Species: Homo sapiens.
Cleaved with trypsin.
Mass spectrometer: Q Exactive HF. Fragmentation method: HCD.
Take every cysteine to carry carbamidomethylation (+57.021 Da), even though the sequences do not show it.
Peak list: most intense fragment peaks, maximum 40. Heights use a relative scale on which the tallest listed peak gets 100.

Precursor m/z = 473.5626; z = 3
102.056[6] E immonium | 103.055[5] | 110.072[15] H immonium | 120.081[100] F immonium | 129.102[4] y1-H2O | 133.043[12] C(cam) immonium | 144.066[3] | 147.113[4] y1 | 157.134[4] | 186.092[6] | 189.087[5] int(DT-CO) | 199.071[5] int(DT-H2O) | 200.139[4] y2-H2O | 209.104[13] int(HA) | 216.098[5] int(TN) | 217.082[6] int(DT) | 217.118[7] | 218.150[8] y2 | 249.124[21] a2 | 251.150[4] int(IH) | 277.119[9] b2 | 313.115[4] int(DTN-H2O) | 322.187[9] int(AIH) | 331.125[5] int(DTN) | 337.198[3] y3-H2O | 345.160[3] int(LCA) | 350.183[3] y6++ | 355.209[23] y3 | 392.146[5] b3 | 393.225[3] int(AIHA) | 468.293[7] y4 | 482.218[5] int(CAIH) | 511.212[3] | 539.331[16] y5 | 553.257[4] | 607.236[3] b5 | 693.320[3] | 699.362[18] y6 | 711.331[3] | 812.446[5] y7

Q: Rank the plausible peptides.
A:
1. FEDTNLCAIHAK | 99%

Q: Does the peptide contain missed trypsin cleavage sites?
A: It has none.

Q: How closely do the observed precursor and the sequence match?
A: The error is 0.0 ppm relative to the theoretical m/z of 473.5626.

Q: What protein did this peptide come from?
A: Histone H3.3 (H3-3A, P84243), residues 105 to 116; it is shared, with other genes numbering 3.